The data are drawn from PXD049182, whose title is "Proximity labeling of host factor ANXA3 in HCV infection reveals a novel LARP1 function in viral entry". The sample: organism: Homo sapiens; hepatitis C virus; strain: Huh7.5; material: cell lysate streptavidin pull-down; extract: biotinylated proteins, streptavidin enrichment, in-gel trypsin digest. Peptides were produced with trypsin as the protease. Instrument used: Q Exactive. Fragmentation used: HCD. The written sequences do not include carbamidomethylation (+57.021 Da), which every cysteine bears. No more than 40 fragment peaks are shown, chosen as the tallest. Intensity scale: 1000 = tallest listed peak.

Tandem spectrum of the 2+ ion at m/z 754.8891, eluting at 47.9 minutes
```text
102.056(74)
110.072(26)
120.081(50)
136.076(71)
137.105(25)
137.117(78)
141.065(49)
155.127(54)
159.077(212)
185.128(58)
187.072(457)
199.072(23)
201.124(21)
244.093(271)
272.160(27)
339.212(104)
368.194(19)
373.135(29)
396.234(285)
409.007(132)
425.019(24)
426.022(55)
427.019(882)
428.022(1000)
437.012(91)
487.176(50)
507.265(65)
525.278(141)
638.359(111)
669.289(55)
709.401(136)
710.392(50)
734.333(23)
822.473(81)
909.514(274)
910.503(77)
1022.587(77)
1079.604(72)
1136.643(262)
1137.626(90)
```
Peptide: DAGEGGLSLAIEGPSK[Label:13C(6)15N(2)]
How sure: firm, 99%
Modifications: a heavy SILAC label on K16
Calculated mass: 1507.7610 Da
Mass error: +1.8 ppm
Backbone bonds with an ion: 13 of 15
Precursor neutral mass: 1507.764 Da
Peak annotations:
* 155.127 = y1
* 339.212 = y3
* 396.234 = y4
* 525.278 = y5
* 638.359 = y6
* 709.401 = y7
* 822.473 = y8
* 909.514 = y9
* 1022.587 = y10
* 1079.604 = y11
* 1136.643 = y12
* 187.072 = b2
* 244.093 = b3
* 373.135 = b4
* 487.176 = b6
* 137.117 = y1-H2O
* 507.265 = y5-H2O
* 669.289 = b8-H2O
* 159.077 = a2
* 185.128 = internal LA
* 201.124 = internal LS
* 272.160 = internal SLA
* 102.056 = immonium E